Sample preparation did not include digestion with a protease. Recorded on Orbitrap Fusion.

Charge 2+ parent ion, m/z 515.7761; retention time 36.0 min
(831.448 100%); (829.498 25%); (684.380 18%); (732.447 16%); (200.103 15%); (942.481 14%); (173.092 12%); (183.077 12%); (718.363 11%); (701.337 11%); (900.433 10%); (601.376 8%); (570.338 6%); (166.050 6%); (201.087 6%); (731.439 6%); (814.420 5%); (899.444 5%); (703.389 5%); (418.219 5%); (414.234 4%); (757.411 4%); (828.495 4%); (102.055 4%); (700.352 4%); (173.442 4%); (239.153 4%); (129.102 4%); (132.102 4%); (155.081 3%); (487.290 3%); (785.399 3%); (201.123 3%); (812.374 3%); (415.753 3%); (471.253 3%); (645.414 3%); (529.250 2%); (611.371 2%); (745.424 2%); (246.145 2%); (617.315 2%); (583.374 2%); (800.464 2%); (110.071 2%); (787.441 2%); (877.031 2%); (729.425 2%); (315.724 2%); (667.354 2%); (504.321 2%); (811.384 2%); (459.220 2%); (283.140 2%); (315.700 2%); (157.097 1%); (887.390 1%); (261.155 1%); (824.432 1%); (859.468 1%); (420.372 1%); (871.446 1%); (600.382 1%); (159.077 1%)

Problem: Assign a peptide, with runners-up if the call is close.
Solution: AQFNRPANL 0.99

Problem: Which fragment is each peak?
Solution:
y1 132.10
y2 246.15
y4 414.23
y5 570.34
y6 684.38
y7 831.45
b2 200.10
b5 617.32
b7 785.40
b8 899.44
y6-17 667.35
y7-17 814.42
y8-17 942.48
b2-17 183.08
a7 757.41
internal PAN 283.14
internal FNR 418.22